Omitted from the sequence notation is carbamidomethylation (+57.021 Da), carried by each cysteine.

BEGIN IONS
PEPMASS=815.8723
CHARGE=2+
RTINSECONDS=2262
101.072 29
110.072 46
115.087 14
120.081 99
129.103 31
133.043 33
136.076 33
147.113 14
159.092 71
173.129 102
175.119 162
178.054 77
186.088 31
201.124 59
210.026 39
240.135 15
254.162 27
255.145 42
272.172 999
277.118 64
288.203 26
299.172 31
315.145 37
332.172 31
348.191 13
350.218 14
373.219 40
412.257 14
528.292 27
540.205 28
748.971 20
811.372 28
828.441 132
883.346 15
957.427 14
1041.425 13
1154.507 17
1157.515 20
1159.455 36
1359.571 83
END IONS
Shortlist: {"SIFELDDHAESDPR": 0.99}
Chemical formula: C69H103N19O27 | Calculated mass: 1629.7271 Da | Error: +1.8 ppm | Share of listed intensity explained: 68% | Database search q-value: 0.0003 | Neutral mass: 1629.730 Da | Residues whose order the peaks leave open: S1-I2, A9-E10, S11-D12
Fragment ions: 175.12 (y1 +R); 272.17 (y2 +P); 811.37 (y7); 1041.43 (y9 +DD); 1154.51 (y10 +L); 201.12 (b2 +SI); 348.19 (b3 +F); 957.43 (b8); 1157.52 (b10 +AE); 1359.57 (b12 +SD); 254.16 (y2-H2O); 255.15 (y2-NH3); 173.13 (a2); 277.12 (internal FE); 110.07 (H immonium); 120.08 (F immonium)

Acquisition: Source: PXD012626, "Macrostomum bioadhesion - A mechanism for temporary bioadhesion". organism=Macrostomum lignano. Recorded for this sample: strain: DV1; material: tail tissue; extract: deglycosylated. The proteins had been digested by trypsin. Mass spectrometer Q Exactive, fragmentation HCD.